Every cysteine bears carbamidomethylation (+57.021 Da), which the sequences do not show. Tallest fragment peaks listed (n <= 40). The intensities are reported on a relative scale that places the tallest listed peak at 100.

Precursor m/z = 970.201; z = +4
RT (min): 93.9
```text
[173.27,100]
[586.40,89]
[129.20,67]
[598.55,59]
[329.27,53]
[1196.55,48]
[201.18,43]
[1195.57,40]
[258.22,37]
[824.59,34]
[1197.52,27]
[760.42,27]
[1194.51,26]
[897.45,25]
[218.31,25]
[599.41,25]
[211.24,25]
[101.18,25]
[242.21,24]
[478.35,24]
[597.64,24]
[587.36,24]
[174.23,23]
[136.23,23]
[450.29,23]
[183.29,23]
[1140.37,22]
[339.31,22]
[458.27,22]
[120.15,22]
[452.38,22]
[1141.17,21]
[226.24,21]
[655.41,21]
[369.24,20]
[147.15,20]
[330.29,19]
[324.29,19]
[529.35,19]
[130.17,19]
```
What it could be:
1. TGVGYPQLSAVIECADAAHGLGGMIVSDGGCTM(ox)PGDVAK (confidence 40%)
2. TGVGYPQLSAVIECADAAHGLGGM(ox)IVSDGGCTMPGDVAK (confidence 20%)
Measured neutral mass: 3876.775 Da
What each peak is under the best match:
* 147.15 = y1
* 218.31 = y2
* 586.40 = y6
* 258.22 = b3
* 478.35 = b5
* 452.38 = b9++
* 129.20 = y1-H2O
* 201.18 = y2-NH3
* 450.29 = a5
* 136.23 = imm Y
* 587.36 = y6 isotope

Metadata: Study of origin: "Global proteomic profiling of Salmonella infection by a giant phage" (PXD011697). Conditions of this sample: organism: Salmonella enterica serovar Typhimurium; material: cells; medium: M9CA medium with glucose. Peptides were generated by digestion with trypsin. Acquired on Orbitrap Fusion Lumos. Fragment m/z values are accurate only to about 0.5.